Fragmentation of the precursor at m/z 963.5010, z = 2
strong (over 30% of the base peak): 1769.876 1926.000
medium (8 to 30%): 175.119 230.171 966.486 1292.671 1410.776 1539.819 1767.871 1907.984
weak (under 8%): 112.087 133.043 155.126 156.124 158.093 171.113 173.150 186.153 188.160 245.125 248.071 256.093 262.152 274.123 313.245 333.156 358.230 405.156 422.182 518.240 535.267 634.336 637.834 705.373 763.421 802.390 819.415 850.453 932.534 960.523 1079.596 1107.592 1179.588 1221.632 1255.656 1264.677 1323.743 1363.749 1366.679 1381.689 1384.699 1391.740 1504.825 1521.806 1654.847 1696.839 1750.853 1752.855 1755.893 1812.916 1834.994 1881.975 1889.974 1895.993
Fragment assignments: 175.119 [y1 +R], 262.152 [y2 +S], 422.182 [y3 +C[Carbamidomethyl]], 535.267 [y4 +L], 634.336 [y5 +V], 705.373 [y6 +A], 819.415 [y7 +N], 966.486 [y8 +F], 1323.743 [y9 +K[TMT6plex]], 1410.776 [y10 +S], 1539.819 [y11 +E], 1654.847 [y12 +D], 1755.893 [y13 +T], 1812.916 [y14 +G], 171.113 [b2 +LG], 960.523 [b7], 1107.592 [b8 +F], 1221.632 [b9 +N], 1292.671 [b10 +A], 1391.740 [b11 +V], 1504.825 [b12 +L], 158.093 [y1-NH3], 245.125 [y2-NH3], 405.156 [y3-NH3], 518.240 [y4-NH3], 802.390 [y7-NH3], 1521.806 [y11-H2O], 637.834 [b10-H2O++], 932.534 [a7], 1079.596 [a8], 1264.677 [a10], 1363.749 [a11], 1926.000 [precursor], 248.071 [internal C[Carbamidomethyl]S], 274.123 [internal LC[Carbamidomethyl]], 333.156 [internal FNA], 112.087 [immonium R-NH3], 133.043 [immonium C(cam)], 230.171 [intact tag]
Putative peptide: LGTDESK[TMT6plex]FNAVLC[Carbamidomethyl]SR, firm
Molecular formula: C79[13C]4H137N22[15N]O27S
Explained intensity: 73%
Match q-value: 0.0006
Residues whose order the peaks leave open: none

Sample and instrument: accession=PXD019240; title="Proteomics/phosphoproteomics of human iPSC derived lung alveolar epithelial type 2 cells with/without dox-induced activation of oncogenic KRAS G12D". Sample organism: Homo sapiens. Enzymatic digestion was performed using trypsin. Which instrument? Q Exactive HF-X. Multiply charged fragments may be listed at their singly charged m/z, since the data were charge-deconvoluted.